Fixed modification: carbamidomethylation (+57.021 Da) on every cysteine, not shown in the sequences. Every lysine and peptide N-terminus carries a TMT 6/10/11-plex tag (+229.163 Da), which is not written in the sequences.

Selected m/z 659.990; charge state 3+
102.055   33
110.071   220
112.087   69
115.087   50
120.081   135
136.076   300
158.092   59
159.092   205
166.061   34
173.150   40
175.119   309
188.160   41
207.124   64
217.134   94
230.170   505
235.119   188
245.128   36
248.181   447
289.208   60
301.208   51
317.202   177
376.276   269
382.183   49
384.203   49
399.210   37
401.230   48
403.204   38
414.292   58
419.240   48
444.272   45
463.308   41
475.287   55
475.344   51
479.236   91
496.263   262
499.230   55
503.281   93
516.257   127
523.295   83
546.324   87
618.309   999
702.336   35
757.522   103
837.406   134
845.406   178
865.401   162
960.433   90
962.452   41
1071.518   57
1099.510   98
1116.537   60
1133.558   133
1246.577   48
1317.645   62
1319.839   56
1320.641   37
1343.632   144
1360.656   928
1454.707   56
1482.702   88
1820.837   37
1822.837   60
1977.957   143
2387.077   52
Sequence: SWDPFRDWYPHSR
Probability: 0.99
PTMs: only the fixed ones | Molecular formula: C90[13C]4H125N24[15N]O23 | Monoisotopic mass: 1976.9485 Da | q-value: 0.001 | Protein's organism: Homo sapiens | Precursor neutral mass: 1976.948 Da
Fragment matches: imm. H (110.071), imm. R-NH3 (112.087), imm. F (120.081), imm. Y (136.076), y1-NH3 (158.092), imm. W (159.092), y1 (175.119), int(PH-CO) (207.124), whole tag (230.170), int(PH) (235.119), y2-NH3 (245.128), a1 (289.208), b1 (317.202), y3-NH3 (382.183), y3 (399.210), int(PFR) (401.230), a2 (475.287), y4-NH3 (479.236), y4 (496.263), b2 (503.281), int(DPFR) (516.257), b3 (618.309), int(PFRDW) (702.336), y6 (845.406), int(PFRDWY) (865.401), y7 (960.433), y8-NH3 (1099.510), y8 (1116.537), b7 (1133.558), y9-NH3 (1246.577), y10-NH3 (1343.632), y10 (1360.656), a9 (1454.707), b9 (1482.702), parent (1977.957)

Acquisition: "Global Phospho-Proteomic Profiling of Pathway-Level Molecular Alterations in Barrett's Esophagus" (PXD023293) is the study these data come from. The sample analysed here came from Homo sapiens. Experimental condition: material: esophageal biopsy; multiplexed: Barrett's esophagus, paired adjacent normal and non-Barrett's control biopsies. Digested with trypsin. The mass spectrometer used for acquisition was Q Exactive HF-X. The software merged each recognised isotope cluster into one peak at charge 1.